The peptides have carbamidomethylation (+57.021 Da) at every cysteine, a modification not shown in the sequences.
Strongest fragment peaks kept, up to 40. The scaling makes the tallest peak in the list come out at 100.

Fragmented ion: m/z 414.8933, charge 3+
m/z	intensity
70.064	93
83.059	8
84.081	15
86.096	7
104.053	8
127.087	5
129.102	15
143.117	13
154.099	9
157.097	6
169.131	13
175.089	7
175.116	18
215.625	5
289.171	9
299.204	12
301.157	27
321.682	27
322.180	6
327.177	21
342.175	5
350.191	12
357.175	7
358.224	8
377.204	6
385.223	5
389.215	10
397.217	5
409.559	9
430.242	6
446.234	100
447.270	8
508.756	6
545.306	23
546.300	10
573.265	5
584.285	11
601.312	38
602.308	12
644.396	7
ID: KVAMNGPVGVDR [0.99]
PTMs: none
Molecular formula: C52H91N17O16S
Precursor mass error: +2.4 ppm
Explained intensity: 70%
Backbone bonds with an ion: 8 of 11
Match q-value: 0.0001
From protein: Small ribosomal subunit protein eS19 (rps19R, I3R5X7)
Location: 59-70
Precursor neutral mass: 1241.658 Da
Residues the ladder does not order: K1-A3, V10-D11
What each peak is:
y1 +R: 175.116
y3 +VD: 389.215
y4 +G: 446.234
y5 +V: 545.306
y6++ +P: 321.682
y7++ +G: 350.191
b3 +KVA: 299.204
b4 +M: 430.242
b4++: 215.625
b6 +NG: 601.312
b6++: 301.157
b6-NH3: 584.285
VG-CO internal: 129.102
VG internal: 157.097
immonium P: 70.064
immonium K-NH3: 84.081
immonium M: 104.053

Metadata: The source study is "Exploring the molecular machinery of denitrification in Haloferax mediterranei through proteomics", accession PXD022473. The material is from Haloferax mediterranei ATCC 33500. Conditions of this sample: strain: R-4 (ATCC 33500); material: membrane fraction (detergent micelles); genotype: wild type; treatment: anaerobic with 50 mM nitrate (denitrifying); time: 6 days anaerobic incubation; medium: 20% salt water with 0.5% yeast extract; extract: Triton X-100 solubilised membrane proteins; method: reversed-phase peptide LC, positive ESI QTOF, Auto MS/MS. Digestion of the proteins employed trypsin. Frag. method: CID.